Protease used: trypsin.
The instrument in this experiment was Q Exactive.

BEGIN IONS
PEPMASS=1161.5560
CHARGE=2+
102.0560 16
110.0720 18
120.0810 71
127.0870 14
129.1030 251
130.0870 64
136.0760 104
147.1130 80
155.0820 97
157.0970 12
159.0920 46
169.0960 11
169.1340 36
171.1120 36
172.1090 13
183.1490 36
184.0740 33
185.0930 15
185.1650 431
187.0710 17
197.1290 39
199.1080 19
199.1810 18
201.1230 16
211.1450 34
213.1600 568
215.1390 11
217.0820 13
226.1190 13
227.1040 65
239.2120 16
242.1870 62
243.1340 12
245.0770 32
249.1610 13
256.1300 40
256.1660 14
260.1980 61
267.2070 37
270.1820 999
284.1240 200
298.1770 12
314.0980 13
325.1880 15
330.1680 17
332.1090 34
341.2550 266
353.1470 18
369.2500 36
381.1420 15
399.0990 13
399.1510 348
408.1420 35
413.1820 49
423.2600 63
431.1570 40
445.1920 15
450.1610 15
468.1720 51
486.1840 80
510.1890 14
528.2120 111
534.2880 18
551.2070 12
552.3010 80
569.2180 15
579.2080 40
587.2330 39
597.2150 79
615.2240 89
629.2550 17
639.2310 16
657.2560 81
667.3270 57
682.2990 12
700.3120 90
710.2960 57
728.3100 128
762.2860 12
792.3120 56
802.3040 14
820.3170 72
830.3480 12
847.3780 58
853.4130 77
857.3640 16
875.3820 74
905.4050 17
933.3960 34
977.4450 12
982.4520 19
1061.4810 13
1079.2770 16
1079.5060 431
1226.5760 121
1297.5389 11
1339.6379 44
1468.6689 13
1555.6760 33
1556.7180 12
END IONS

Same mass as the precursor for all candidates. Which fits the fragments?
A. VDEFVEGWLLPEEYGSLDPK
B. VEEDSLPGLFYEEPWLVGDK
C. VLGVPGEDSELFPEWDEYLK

Answer C: VLGVPGEDSELFPEWDEYLK.

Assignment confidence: 0.99
Annotation: 102.0560 [immonium E], 120.0810 [immonium F], 127.0870 [internal PG-CO], 129.1030 [y1-H2O], 130.0870 [y1-NH3], 136.0760 [immonium Y], 147.1130 [y1], 155.0820 [internal PG], 157.0970 [internal GV], 159.0920 [immonium W], 169.1340 [internal VP-CO], 171.1120 [internal LG], 185.1650 [a2], 187.0710 [internal GE], 197.1290 [internal VP], 199.1080 [internal PE-CO], 213.1600 [b2], 215.1390 [internal EL-CO], 217.0820 [internal SE], 227.1040 [internal PE], 242.1870 [a3], 243.1340 [internal EL], 245.0770 [internal ED], 260.1980 [y2], 270.1820 [b3], 284.1240 [internal PGE], 314.0980 [internal EDS-H2O], 330.1680 [internal SEL], 332.1090 [internal EDS], 341.2550 [a4], 369.2500 [b4], 399.1510 [internal PGED], 408.1420 [internal DEY], 413.1820 [internal PEW], 423.2600 [y3], 431.1570 [internal EWD], 445.1920 [internal DSEL], 486.1840 [internal PGEDS], 528.2120 [internal PEWD], 534.2880 [y4-H2O], 552.3010 [y4], 615.2240 [internal PGEDSE], 657.2560 [internal PEWDE], 667.3270 [y5], 820.3170 [internal PEWDEY], 853.4130 [y6], 977.4450 [y16²⁺], 982.4520 [y7], 1079.5060 [y8], 1226.5760 [y9]